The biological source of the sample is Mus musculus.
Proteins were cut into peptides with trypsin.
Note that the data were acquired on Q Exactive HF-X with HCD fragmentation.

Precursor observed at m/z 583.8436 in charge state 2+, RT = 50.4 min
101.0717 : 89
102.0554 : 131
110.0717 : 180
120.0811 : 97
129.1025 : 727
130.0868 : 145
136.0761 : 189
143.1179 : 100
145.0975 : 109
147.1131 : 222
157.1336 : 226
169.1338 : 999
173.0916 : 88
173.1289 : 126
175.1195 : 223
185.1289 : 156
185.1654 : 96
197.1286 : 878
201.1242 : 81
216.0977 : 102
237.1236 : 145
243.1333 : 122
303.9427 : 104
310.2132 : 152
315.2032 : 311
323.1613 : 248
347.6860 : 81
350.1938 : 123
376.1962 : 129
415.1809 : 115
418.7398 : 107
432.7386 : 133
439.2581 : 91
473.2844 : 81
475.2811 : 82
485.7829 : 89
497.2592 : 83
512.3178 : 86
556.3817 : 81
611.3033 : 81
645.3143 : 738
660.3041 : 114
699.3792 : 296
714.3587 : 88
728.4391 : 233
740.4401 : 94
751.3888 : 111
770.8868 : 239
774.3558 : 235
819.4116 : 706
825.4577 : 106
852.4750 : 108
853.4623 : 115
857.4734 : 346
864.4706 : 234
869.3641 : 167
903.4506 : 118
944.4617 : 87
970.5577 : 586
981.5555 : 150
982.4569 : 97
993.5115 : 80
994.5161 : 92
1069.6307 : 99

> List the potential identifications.
PVIEGDLKPAK
P(correct): 99%

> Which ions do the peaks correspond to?
| m/z | ion |
|---|---|
| 102.0554 | immonium E |
| 129.1025 | y1-18 |
| 130.0868 | y1-17 |
| 147.1131 | y1 |
| 169.1338 | a2 |
| 197.1286 | b2 |
| 201.1242 | y2-17 |
| 310.2132 | b3 |
| 315.2032 | y3 |
| 415.1809 | IEGD internal |
| 439.2581 | b4 |
| 485.7829 | y9^2+ |
| 556.3817 | y5 |
| 611.3033 | b6 |
| 857.4734 | y8 |
| 970.5577 | y9 |
| 1069.6307 | y10 |